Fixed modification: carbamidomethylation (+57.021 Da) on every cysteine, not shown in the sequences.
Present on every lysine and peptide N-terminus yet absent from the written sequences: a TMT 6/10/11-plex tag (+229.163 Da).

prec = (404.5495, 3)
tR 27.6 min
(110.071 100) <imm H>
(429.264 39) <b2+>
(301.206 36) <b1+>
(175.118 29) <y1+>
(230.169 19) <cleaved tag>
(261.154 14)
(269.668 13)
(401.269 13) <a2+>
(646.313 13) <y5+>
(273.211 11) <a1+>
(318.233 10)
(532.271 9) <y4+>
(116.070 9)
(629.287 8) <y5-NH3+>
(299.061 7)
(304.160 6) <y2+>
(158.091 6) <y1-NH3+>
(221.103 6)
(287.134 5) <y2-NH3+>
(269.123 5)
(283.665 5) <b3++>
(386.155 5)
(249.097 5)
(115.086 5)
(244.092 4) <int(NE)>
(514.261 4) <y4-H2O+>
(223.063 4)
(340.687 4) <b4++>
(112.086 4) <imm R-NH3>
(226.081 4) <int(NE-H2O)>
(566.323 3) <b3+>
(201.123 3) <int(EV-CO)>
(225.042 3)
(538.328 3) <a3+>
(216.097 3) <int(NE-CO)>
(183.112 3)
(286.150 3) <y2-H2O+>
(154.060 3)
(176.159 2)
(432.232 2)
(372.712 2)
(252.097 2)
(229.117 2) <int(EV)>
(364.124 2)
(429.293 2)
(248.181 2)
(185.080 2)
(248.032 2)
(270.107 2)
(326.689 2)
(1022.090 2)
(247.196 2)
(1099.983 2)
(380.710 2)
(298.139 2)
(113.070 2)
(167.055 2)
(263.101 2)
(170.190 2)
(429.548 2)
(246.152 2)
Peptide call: AQHNEVER, 0.99
Mods: only the fixed ones
Chemical formula: C47[13C]4H83N16[15N]O17
Calculated mass: 1210.6257 Da
Mass error: +0.8 ppm
Observed mass: 1210.627 Da

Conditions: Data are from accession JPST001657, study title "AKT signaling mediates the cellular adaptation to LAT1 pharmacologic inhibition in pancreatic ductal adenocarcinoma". Organism: Homo sapiens. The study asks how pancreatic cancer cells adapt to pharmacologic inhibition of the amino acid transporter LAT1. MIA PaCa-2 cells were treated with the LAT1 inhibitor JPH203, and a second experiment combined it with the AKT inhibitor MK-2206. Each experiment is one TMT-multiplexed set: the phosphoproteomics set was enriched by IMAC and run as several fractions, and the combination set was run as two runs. Cell lysates digested, labelled with tandem mass tags, phosphopeptides enriched by immobilized metal affinity chromatography (stepwise elution fractions); LC-MS/MS on a Q Exactive with MS2-based TMT quantitation. Sample conditions: strain: MIA PaCa-2; material: cells. The proteins had been digested by trypsin. The spectra were recorded on Q Exactive.